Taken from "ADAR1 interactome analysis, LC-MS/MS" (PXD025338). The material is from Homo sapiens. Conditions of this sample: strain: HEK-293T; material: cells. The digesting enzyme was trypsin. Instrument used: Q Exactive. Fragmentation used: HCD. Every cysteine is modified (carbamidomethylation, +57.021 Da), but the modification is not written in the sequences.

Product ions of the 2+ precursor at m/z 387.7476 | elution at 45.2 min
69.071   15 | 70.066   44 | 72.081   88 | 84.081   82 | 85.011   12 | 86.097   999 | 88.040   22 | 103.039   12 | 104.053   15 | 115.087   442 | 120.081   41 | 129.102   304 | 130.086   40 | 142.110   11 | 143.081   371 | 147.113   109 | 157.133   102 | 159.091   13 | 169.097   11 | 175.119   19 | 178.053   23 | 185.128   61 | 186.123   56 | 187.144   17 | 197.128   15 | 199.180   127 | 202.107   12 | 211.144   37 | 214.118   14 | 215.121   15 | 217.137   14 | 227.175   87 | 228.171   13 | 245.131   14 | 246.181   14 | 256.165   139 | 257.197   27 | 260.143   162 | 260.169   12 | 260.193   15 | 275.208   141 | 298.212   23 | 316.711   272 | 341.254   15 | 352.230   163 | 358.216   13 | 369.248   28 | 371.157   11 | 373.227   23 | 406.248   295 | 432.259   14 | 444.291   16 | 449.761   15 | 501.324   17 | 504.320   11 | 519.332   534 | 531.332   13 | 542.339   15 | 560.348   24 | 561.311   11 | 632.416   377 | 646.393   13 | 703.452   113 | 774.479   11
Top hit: AAIIMKK [99%]
Mods: none
Molecular formula: C35H67N9O8S
Monoisotopic mass: 773.4833 Da
Precursor mass error: -3.5 ppm
Matched intensity: 89%
Bond coverage: 6 of 6
Protein's organism: Homo sapiens
Observed mass: 773.481 Da
Termini: one end was not made by the enzyme
Order not shown by the fragments: none
Ions assigned: 86.10 imm L/I | 519.33 y4 | 115.09 a2 | 632.42 y5 | 143.08 b2 | 129.10 y1-H2O | 406.25 y3 | 316.71 y5++ | 352.23 y6++ | 260.14 int(MK) | 275.21 y2 | 256.17 b3 | 199.18 int(II-CO) | 703.45 y6 | 147.11 y1 | 157.13 int(AI-CO) | 227.18 int(II) | 84.08 imm K-NH3 | 185.13 int(AI) | 130.09 y1-NH3 | 369.25 b4 | 257.20 y2-H2O | 373.23 int(IMK) | 298.21 int(AII) | 501.32 y4-H2O | 341.25 a4 | 104.05 imm M | 217.14 int(IM-CO) | 245.13 int(IM) | 358.22 int(IIM) | 228.17 a3 | 260.17 y4++